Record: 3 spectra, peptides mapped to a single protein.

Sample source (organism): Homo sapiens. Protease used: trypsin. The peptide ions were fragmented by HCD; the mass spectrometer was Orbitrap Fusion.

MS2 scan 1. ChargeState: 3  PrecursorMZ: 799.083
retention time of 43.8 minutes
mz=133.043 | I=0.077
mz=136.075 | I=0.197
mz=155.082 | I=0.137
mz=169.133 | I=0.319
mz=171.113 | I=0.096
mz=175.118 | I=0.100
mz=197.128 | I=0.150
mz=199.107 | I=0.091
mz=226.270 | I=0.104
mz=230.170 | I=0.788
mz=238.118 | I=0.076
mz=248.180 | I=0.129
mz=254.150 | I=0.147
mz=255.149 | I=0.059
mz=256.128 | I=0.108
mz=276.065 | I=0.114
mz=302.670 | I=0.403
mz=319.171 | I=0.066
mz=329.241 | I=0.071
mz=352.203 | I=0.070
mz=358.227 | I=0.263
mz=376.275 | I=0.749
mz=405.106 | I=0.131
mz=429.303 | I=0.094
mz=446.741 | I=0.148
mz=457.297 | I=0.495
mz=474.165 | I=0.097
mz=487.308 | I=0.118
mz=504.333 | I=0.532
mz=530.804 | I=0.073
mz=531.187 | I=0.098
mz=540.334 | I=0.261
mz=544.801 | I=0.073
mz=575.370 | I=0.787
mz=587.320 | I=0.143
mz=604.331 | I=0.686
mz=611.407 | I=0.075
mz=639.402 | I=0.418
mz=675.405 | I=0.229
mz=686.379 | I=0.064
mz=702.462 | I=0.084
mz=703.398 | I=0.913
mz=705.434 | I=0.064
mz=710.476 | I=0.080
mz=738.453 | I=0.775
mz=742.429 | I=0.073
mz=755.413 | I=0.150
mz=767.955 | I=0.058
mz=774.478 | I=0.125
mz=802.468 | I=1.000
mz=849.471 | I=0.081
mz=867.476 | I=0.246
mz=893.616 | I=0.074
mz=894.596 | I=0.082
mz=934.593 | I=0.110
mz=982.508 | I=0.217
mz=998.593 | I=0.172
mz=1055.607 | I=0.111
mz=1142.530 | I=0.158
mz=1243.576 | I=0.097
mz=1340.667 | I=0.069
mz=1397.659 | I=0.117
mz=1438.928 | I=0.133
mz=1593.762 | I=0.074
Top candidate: (tmt)-QVM(ox)VVPVGPTC(cam)DEYAQK(tmt) - 0.99
Identified fragments: 376.275 y1; 504.333 y2; 575.370 y3; 867.476 y5; 982.508 y6; 1142.530 y7; 1243.576 y8; 1397.659 y10; 1593.762 y12; 358.227 b1; 457.297 b2; 604.331 b3; 703.398 b4; 802.468 b5; 998.593 b7; 1055.607 b8; 487.308 y2-NH3; 849.471 y5-H2O; 540.334 b3-CH4SO; 639.402 b4-CH4SO; 686.379 b4-NH3; 934.593 b7-CH4SO; 429.303 a2; 675.405 a4; 774.478 a5; 155.082 internal GP; 169.133 internal VP-CO; 171.113 internal PT-CO; 197.128 internal VP; 199.107 internal PT; 238.118 internal GPT-H2O; 254.150 internal PVG; 256.128 internal GPT; 276.065 internal C(cam)D; 405.106 internal C(cam)DE; 474.165 internal PTC(cam)D; 133.043 imm(C(cam)); 136.075 imm(Y); 230.170 tag ion

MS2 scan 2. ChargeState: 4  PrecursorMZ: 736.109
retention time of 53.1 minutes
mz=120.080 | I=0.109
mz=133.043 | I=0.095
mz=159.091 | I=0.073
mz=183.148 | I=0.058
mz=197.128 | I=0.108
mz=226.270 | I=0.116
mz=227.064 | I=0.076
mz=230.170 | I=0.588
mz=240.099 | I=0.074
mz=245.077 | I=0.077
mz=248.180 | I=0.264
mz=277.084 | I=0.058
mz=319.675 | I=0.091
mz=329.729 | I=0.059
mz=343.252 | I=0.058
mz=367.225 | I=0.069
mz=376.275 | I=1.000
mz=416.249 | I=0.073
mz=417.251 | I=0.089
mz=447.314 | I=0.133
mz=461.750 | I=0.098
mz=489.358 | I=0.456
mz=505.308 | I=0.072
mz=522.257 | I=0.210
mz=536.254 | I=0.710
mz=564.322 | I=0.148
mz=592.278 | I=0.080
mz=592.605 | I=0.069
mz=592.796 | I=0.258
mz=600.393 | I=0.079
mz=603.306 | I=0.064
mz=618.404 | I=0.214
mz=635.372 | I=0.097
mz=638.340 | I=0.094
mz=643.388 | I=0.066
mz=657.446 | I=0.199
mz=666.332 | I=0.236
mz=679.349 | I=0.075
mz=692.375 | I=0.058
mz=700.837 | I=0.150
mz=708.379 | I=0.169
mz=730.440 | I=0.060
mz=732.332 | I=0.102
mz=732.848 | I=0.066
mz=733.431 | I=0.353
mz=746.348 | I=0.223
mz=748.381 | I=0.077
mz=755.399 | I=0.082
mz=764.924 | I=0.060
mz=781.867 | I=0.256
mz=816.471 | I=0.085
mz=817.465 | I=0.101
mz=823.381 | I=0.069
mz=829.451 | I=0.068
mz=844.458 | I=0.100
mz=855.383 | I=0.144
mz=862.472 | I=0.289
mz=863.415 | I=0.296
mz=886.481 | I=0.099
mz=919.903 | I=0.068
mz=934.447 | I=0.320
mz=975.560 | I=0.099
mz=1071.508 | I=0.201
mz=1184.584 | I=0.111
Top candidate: (tmt)-FQQDDAHIFC(cam)AM(ox)EQIEDEIK(tmt) - 0.99
Identified fragments: 376.275 y1; 489.358 y2; 618.404 y3; 733.431 y4; 862.472 y5; 975.560 y6; 748.381 b4; 863.415 b5; 934.447 b6; 1071.508 b7; 536.254 b7²⁺; 1184.584 b8; 592.796 b8²⁺; 666.332 b9²⁺; 746.348 b10²⁺; 781.867 b11²⁺; 855.383 b12²⁺; 919.903 b13²⁺; 600.393 y3-H2O; 844.458 y5-H2O; 227.064 internal ED-H2O; 245.077 internal ED; 277.084 internal M(ox)E; 120.080 imm(F); 133.043 imm(C(cam)); 230.170 tag ion

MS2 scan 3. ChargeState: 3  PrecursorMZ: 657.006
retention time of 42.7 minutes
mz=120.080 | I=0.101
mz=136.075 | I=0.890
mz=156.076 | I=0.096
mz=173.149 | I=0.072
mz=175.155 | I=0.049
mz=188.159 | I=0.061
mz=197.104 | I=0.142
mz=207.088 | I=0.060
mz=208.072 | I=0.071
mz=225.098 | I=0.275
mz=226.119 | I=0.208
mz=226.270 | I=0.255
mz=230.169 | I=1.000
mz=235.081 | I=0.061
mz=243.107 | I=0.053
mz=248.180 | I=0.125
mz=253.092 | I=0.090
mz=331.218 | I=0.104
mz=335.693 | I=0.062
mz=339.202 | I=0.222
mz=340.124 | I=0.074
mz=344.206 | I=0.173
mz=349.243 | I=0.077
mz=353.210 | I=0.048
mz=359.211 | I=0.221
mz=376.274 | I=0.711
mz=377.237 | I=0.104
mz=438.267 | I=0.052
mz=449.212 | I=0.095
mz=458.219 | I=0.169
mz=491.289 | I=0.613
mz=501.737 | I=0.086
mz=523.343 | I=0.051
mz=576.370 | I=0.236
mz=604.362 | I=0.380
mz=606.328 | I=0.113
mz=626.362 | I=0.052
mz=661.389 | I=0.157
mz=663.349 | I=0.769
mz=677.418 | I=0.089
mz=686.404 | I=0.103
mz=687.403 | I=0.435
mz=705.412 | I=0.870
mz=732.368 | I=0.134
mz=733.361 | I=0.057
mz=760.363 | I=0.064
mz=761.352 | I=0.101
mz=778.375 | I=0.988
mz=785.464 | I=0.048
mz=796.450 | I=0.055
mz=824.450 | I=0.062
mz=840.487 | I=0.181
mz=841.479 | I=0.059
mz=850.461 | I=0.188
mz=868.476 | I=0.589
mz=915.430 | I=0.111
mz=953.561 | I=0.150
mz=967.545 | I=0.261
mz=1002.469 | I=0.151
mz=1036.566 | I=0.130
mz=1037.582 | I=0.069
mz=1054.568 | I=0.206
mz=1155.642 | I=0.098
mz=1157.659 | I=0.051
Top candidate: (tmt)-FNLTYVSHDGDDK(tmt) - 0.99
Identified fragments: 376.274 y1; 606.328 y3; 663.349 y4; 778.375 y5; 915.430 y6; 458.219 y6²⁺; 1002.469 y7; 501.737 y7²⁺; 377.237 b1; 604.362 b3; 705.412 b4; 868.476 b5; 967.545 b6; 1054.568 b7; 760.363 y5-H2O; 761.352 y5-NH3; 449.212 y6-H2O²⁺; 687.403 b4-H2O; 850.461 b5-H2O; 1036.566 b7-H2O; 349.243 a1; 576.370 a3; 677.418 a4; 197.104 internal SH-CO; 207.088 internal SH-H2O; 225.098 internal SH; 253.092 internal HD; 340.124 internal SHD; 120.080 imm(F); 136.075 imm(Y); 230.169 tag ion

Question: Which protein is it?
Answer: Threonine--tRNA ligase 1, cytoplasmic (TARS1, P26639).

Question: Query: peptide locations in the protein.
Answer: FQQDDAHIFCAMEQIEDEIK (458-477), FNLTYVSHDGDDK (571-583), QVMVVPVGPTCDEYAQK (620-636).

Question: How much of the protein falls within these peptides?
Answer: The sequence coverage is 50 of 723 residues, equal to 7%.